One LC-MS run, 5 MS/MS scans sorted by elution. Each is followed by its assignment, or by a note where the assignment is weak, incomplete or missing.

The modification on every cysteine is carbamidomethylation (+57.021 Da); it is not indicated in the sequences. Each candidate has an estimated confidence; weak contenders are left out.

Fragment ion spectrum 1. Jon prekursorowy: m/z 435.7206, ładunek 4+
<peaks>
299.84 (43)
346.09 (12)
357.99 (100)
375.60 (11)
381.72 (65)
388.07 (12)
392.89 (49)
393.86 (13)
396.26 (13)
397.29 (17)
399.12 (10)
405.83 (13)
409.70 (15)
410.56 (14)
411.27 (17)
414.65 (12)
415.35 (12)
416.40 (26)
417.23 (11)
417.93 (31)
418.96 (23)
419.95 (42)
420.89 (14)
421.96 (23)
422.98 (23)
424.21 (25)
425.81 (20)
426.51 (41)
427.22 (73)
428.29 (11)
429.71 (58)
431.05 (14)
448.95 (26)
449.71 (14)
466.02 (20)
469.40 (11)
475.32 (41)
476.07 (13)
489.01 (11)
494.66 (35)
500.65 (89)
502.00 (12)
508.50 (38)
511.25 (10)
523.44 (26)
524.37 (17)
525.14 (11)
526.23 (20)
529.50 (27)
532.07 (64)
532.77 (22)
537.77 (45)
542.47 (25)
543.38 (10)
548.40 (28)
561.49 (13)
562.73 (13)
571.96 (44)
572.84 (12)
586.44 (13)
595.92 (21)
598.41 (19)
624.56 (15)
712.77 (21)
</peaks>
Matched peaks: no assignments
Hits: none found

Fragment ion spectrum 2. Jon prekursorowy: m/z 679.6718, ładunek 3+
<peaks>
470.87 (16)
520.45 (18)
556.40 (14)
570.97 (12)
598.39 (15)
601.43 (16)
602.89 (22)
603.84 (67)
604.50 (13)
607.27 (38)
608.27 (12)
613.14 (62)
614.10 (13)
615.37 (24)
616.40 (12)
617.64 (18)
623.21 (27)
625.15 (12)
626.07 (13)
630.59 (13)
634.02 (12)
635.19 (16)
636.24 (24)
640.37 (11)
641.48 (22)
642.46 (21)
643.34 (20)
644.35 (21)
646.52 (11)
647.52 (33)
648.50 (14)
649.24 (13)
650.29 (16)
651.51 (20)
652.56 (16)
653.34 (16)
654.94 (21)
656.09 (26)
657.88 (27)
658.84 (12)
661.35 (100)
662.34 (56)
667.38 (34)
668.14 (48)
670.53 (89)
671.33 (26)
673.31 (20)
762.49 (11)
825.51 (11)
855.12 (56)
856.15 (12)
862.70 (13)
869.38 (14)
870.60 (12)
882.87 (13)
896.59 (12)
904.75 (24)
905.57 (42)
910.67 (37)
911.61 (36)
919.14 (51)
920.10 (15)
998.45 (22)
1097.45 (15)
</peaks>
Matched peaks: no assignments
Hits: no reliable match

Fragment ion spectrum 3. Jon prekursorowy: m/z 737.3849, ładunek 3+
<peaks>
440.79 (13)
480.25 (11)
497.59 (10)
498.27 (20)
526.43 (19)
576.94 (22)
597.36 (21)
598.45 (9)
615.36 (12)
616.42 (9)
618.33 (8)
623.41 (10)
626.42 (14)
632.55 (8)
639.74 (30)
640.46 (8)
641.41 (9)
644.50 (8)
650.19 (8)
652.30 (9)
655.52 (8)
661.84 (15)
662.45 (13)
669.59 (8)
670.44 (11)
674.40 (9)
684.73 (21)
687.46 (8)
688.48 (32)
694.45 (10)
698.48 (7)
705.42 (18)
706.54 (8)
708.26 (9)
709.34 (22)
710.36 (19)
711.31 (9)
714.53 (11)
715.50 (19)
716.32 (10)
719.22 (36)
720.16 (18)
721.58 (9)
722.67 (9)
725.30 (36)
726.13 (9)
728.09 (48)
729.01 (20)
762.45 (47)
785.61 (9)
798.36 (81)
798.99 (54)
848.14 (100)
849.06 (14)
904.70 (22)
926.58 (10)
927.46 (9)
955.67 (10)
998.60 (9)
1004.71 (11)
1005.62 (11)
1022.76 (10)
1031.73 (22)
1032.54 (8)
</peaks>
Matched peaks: no assignments
Hits: not identified

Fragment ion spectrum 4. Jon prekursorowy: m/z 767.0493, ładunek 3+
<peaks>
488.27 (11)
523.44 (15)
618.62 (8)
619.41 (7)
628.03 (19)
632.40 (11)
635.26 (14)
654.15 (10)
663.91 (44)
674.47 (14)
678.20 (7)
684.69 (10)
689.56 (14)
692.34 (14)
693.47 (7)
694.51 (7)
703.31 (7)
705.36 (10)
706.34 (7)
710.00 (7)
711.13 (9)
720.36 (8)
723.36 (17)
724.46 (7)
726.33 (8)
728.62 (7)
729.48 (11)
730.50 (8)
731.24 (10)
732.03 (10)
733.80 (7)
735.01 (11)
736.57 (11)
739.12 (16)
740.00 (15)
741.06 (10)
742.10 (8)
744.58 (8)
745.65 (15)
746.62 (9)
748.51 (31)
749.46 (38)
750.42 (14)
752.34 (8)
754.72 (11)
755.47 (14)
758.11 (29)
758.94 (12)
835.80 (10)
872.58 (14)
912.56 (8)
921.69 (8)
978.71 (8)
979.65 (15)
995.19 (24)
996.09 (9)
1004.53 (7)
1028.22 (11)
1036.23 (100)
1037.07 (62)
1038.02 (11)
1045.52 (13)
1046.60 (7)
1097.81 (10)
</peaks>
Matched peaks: no assignments
Hits: unidentified

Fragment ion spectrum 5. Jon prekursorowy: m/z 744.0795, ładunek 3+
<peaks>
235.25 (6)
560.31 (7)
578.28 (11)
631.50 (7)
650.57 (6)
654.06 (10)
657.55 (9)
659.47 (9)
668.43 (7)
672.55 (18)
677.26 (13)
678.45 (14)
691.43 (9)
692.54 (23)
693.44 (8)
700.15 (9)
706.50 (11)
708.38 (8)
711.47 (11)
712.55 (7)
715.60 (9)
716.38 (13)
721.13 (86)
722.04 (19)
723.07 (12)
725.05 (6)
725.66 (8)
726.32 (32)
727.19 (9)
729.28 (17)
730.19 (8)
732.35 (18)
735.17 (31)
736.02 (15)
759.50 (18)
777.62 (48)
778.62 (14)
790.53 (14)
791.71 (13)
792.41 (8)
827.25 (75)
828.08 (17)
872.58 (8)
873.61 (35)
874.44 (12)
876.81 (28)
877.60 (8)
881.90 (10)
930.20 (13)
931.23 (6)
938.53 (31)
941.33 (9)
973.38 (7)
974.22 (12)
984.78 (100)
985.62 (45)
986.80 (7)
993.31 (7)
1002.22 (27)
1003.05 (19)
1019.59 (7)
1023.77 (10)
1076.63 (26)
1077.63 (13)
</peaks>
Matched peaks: no assignments
Hits: none found

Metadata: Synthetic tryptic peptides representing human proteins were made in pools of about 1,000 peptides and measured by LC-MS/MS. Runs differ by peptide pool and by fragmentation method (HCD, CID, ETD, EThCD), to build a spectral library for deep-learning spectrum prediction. The sample: run type: standard; material: synthetic tryptic peptide pool. Data were collected with CID fragmentation on Orbitrap Fusion ETD. Fragment m/z values are accurate only to about 0.5. The peptides are synthetic standards.